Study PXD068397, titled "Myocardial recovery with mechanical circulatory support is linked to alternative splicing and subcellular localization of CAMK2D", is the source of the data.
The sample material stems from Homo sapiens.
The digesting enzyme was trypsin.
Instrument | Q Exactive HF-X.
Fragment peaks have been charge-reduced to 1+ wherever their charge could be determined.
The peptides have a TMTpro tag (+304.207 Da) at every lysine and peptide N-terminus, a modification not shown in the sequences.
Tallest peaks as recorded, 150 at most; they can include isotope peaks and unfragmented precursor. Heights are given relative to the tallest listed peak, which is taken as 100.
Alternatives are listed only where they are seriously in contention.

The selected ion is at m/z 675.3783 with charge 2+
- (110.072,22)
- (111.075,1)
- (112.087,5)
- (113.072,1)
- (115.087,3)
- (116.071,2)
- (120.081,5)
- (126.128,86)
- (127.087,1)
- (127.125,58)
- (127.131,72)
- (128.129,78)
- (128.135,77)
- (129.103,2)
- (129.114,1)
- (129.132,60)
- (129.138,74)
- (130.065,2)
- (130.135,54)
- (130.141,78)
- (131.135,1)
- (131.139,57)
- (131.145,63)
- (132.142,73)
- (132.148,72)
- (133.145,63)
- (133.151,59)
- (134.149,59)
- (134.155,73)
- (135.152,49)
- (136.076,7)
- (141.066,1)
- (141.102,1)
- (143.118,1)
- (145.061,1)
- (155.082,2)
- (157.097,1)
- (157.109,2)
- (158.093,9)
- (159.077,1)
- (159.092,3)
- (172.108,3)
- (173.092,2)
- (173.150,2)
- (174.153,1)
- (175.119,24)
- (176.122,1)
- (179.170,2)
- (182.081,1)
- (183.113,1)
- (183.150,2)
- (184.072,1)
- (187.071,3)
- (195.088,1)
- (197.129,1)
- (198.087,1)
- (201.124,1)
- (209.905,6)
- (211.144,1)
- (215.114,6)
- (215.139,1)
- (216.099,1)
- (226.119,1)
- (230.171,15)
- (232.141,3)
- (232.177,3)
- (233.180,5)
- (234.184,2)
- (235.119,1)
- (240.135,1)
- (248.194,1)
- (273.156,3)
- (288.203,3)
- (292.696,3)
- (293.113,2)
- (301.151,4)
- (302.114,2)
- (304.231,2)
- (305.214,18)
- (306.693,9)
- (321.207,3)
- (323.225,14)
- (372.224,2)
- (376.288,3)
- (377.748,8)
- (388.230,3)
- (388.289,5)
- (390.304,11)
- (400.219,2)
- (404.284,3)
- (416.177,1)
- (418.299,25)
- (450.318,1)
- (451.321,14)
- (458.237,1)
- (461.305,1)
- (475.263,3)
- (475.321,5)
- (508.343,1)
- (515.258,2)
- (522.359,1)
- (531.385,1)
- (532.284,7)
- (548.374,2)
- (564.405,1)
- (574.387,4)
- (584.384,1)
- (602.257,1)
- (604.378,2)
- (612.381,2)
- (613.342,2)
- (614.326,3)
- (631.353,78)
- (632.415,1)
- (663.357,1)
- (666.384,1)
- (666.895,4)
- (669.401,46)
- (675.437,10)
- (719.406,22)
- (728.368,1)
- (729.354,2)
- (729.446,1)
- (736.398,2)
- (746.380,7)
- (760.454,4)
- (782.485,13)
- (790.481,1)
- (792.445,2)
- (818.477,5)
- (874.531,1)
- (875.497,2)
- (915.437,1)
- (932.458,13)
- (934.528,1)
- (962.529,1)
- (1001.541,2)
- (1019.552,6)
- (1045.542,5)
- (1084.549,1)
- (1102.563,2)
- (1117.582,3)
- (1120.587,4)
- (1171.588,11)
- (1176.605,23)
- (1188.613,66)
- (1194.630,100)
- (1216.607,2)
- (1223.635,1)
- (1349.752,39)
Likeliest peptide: LWDVGSGVGR, 99%
Modifications: only the fixed ones; Precursor error: -0.3 ppm; Matched intensity: 75%; Backbone bonds with an ion: 9 of 9; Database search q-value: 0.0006; Protein: Laminin subunit alpha-2 (LAMA2, P24043); Organism: Homo sapiens; Order taken from the database: none
Peak labels:
126.128	tag reporter
631.353	y7
130.141	tag reporter
128.129	tag reporter
128.135	tag reporter
129.138	tag reporter
134.155	tag reporter
132.142	tag reporter
132.148	tag reporter
127.131	tag reporter
131.145	tag reporter
133.145	tag reporter
129.132	tag reporter
134.149	tag reporter
133.151	tag reporter
127.125	tag reporter
131.139	tag reporter
130.135	tag reporter
135.152	tag reporter
1349.752	prec
418.299	b1
175.119	y1
719.406	b3
305.214	cleaved tag
932.458	y9
390.304	a1
158.093	y1-NH3
532.284	y6
746.380	y8
215.114	y2-NH3
1019.552	b7
818.477	b4
112.087	R-NH3 immonium
301.151	VGSG internal
232.141	y2
388.230	y4
475.263	y5
614.326	y7-NH3
159.092	W immonium
613.342	y7-H2O
729.354	y8-NH3
875.497	b5
157.109	y1-H2O
604.378	b2
515.258	y6-NH3
1001.541	b7-H2O
962.529	b6
131.135	tag reporter
934.528	a6
790.481	a4
129.114	R immonium
915.437	y9-NH3
728.368	y8-H2O
458.237	y5-NH3
176.122	y1 isotope